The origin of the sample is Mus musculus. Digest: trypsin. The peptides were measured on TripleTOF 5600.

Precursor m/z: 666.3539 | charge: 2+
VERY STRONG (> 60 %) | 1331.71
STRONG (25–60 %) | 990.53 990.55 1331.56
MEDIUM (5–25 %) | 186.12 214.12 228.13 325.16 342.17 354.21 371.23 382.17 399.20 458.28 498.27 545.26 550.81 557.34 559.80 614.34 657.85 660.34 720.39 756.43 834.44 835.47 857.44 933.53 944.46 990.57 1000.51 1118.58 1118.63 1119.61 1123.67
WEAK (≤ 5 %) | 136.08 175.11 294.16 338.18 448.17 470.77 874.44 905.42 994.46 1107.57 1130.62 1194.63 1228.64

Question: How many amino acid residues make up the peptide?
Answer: 12 amino acid residues.

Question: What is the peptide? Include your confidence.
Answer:
* NVQGVNYVSPVR [very high]

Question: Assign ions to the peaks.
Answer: a2 at 186.12, b2 at 214.12, internal VQ at 228.13, b3-NH3 at 325.16, b3 at 342.17, y3-NH3 at 354.21, b4-NH3 at 382.17, b4 at 399.20, y4 at 458.28, b5 at 498.27, y5 at 557.34, y10(2+) at 559.80, precursor-NH3(2+) at 657.85, y6 at 720.39, y7 at 834.44, b8 at 874.44, y8 at 933.53, b9-NH3 at 944.46, y9 at 990.53, y10 at 1118.58

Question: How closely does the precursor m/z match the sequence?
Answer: The computed m/z is 666.3570; the error is therefore -4.6 ppm.

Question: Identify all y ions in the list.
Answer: y4, y5, y6, y7, y8, y9 and y10.